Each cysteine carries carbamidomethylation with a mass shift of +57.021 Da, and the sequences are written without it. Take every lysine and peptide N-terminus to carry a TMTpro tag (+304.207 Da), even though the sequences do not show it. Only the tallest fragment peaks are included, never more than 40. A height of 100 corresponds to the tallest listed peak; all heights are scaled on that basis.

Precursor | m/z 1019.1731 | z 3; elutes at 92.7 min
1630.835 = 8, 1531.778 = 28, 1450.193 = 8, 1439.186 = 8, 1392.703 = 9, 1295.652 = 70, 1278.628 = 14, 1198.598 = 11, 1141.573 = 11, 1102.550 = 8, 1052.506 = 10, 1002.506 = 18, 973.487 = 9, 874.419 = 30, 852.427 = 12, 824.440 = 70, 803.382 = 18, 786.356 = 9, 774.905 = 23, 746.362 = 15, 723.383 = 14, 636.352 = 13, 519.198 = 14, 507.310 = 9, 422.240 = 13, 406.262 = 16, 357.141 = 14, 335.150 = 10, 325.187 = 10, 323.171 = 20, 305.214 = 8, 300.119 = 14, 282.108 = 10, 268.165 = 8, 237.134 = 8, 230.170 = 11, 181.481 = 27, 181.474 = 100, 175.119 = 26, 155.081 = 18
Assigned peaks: 175.119 is y1, 335.150 is y2, 746.362 is y6, 803.382 is y7, 874.419 is y8, 973.487 is y9, 1141.573 is y11, 1198.598 is y12, 1295.652 is y13, 774.905 is y15^2+, 824.440 is y16^2+, 1002.506 is y20^2+, 1102.550 is y22^2+, 406.262 is b1, 507.310 is b2, 636.352 is b3, 723.383 is b4, 852.427 is b5, 1052.506 is b7, 519.198 is y4-17, 786.356 is y7-17, 1278.628 is y13-17, 1531.778 is y15-17, 1630.835 is y16-17, 155.081 is internal GP, 268.165 is internal PAV, 282.108 is internal PSD-18, 300.119 is internal PSD, 323.171 is internal PGPA, 325.187 is internal PLN, 357.141 is internal GPSD, 422.240 is internal PGPAV, 305.214 is cleaved tag
Putative IDs:
* TTESEAEGPSDVPRPGPAVAGPLNSCR - confident, 99%
Modified residues: only the fixed ones
Calculated monoisotopic mass: 3054.5001 Da
Precursor error: -0.9 ppm
Protein match: F-box only protein 41 (Fbxo41, Q6NS60)
Residues: 491-517
Order not fixed by the main ion series: A6-E7, G8-D11, P13-R14, P17-A18, P22-S25

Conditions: Species in the dataset: Homo sapiens and Mus musculus. The peptides result from digestion with trypsin. For these measurements the instrument was Orbitrap Eclipse and fragmentation was done by HCD.